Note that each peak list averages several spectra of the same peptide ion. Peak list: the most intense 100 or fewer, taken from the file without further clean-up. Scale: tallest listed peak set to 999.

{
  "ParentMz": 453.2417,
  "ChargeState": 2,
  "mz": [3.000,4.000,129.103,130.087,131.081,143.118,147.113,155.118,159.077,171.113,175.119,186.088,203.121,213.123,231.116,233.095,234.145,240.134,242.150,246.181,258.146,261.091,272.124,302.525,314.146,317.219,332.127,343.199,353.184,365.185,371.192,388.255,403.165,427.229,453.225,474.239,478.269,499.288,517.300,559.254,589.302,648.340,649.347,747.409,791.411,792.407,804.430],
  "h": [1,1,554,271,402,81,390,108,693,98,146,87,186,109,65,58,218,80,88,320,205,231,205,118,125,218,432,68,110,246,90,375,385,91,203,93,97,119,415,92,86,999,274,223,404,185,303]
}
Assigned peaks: 648.340 = y6, 159.077 = b2, 129.103 = y1-H2O, 332.127 = int(MEA), 517.300 = y5, 131.081 = a2, 147.113 = y1, 403.165 = int(MEAA), 388.255 = y4, 246.181 = y2, 804.430 = y8, 649.347 = y6 isotope, 130.087 = y1-NH3, 261.091 = int(ME), 747.409 = y7, 317.219 = y3, 272.124 = int(EAA), 258.146 = b3, 203.121 = int(VM-CO), 499.288 = y5-H2O, 171.113 = int(AV), 371.192 = int(EAAV), 242.150 = int(AAV), 143.118 = int(AV-CO), 240.134 = b3-H2O, 231.116 = int(VM), 233.095 = int(ME-CO)
Candidate: TGVMEAAVK
Estimated confidence: firm
Other possibilities: nothing close
Formula: C38H68N10O13S | Calculated monoisotopic mass: 904.4688 Da | Protein: 2,3-bisphosphoglycerate-independent phosphoglycerate mutase (gpmI, P37689) | Taxon: Escherichia coli

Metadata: Sample origin: Escherichia coli. Peptides were fragmented with HCD.